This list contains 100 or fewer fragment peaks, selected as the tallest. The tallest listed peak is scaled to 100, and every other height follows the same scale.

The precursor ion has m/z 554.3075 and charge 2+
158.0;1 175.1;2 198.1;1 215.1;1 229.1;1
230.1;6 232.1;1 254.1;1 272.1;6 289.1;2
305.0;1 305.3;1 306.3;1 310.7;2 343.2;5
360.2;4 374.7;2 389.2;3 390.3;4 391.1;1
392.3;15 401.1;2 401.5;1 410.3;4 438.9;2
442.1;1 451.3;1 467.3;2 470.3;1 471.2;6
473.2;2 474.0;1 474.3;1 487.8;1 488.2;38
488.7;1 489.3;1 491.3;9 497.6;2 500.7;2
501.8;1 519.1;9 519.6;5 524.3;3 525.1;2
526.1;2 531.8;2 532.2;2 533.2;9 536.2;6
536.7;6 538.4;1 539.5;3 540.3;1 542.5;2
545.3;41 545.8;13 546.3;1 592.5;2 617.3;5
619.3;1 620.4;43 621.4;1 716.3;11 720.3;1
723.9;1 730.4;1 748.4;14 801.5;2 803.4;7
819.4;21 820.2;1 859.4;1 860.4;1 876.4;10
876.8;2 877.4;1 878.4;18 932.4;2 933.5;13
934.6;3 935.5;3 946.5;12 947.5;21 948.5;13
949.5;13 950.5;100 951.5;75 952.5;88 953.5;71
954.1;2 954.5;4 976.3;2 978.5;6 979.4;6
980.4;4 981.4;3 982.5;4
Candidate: [+304.2071]-SVEQAGGR (very high)
Elemental formula: C39[13C]7H79N13[15N]2O16
Precursor mass error: -0.0 ppm
Intensity explained: 30%
Backbone bonds with an ion: 7 of 7
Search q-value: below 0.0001
Source protein: Putative hydroxylase (KY5_7069, A0A291QKN3)
Taxon: Streptomyces formicae
Observed mass: 1106.600 Da
Order not fixed by the main ion series: none
Fragment assignments: 360.2 (y4), 488.2 (y5), 617.3 (y6), 716.3 (y7), 392.3 (b1), 491.3 (b2), 620.4 (b3), 748.4 (b4), 819.4 (b5), 876.4 (b6), 933.5 (b7), 272.1 (y3-NH3), 343.2 (y4-NH3), 471.2 (y5-NH3), 473.2 (b2-H2O), 545.3 (precursor-H2O(2+)), 621.4 (b3 M+1), 934.6 (b7 M+1)

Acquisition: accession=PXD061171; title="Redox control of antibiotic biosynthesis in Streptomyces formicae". Species of origin: Streptomyces formicae. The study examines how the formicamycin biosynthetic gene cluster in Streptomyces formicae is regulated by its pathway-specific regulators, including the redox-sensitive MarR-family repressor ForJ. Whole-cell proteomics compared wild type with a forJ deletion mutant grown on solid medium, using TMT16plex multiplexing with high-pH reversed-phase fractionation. The sample: material: whole-cell biomass; medium: SFM agar; time: 5 days growth. The protease here was trypsin. Instrument and fragmentation method: Orbitrap Eclipse, CID. The fragment scans are low resolution (about ±0.5 m/z).